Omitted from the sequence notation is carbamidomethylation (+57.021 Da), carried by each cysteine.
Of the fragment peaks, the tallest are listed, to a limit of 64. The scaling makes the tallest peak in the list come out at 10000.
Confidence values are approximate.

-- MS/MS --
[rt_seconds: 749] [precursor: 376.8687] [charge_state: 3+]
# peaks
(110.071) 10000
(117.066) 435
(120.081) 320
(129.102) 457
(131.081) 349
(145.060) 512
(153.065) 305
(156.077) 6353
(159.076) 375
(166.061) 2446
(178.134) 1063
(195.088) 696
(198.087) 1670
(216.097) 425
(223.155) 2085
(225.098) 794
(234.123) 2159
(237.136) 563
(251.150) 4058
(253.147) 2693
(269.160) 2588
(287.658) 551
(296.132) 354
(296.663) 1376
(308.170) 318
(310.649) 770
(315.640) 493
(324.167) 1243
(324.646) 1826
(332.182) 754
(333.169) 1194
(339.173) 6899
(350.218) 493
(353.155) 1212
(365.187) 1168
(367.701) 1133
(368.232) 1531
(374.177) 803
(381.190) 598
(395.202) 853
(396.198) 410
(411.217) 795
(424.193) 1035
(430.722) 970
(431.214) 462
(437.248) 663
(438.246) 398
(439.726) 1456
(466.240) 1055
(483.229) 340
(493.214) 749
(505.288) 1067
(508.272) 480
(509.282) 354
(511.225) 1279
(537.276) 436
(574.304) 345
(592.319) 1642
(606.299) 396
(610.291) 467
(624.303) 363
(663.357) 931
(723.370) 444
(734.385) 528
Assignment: LHGSAASHVLH
Certainty: confident, 99%
Modified residues: none
Precursor error: +0.6 ppm
Bonds covered: 10 of 10
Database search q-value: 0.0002
Precursor neutral mass: 1127.584 Da
Cleavage: one end was not made by the enzyme
Order not shown by the fragments: none
Fragment ions:
y1 156.077
y2 269.160
y3 368.232
y4 505.288
y4(2+) 253.147
y5 592.319
y5(2+) 296.663
y6 663.357
y6(2+) 332.182
y7(2+) 367.701
y8(2+) 411.217
y9(2+) 439.726
y10(3+) 339.173
b2 251.150
b3 308.170
b4 395.202
b5 466.240
b6 537.276
b7 624.303
b8(2+) 381.190
b9(2+) 430.722
y3-18 350.218
y5-18 574.304
y5-18(2+) 287.658
b7-18 606.299
a2 223.155
a5 438.246
a6 509.282
int(GS-28) 117.066
int(SA-28) 131.081
int(GS) 145.060
int(SA) 159.076
int(HG) 195.088
int(GSA-18) 198.087
int(GSA) 216.097
int(SH) 225.098
int(HV) 237.136
int(ASH) 296.132
int(SHV) 324.167
int(HGSA) 353.155
int(SHVL) 437.248
immonium H 110.071

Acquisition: The sample: run type: standard; material: synthetic tryptic peptide pool. Acquired on Orbitrap Fusion ETD with HCD. These are synthetic peptides, not a digest.